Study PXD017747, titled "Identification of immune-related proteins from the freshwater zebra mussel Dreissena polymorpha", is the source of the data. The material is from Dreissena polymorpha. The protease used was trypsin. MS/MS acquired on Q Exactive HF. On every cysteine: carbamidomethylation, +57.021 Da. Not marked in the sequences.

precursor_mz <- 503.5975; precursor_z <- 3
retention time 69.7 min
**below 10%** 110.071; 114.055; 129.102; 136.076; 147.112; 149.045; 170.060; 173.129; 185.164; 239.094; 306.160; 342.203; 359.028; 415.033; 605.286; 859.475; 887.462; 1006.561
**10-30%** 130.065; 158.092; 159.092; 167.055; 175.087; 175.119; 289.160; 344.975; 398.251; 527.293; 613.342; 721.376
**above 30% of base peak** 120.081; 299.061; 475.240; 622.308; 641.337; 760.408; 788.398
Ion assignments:
ion	m/z
y1	175.12
y3	289.16
y4	475.24
y5	622.31
y6	721.38
b4	398.25
b5	527.29
b6	641.34
b7	788.40
b8	887.46
y1-NH3	158.09
y5-NH3	605.29
a6	613.34
a7	760.41
a8	859.48
imm. F	120.08
imm. W	159.09
Peptide call: RLGAENFVFWGGR (firm, 99%)
Modifications: none
Calculated monoisotopic mass: 1507.7684 Da
Error: +1.5 ppm
Intensity explained: 74%
Bond coverage: 8 of 12
Source protein: Xylose isomerase (DPMN_174954, A0A9D4E4B6)
Precursor neutral mass: 1507.771 Da
Order not fixed by the main ion series: R1-A4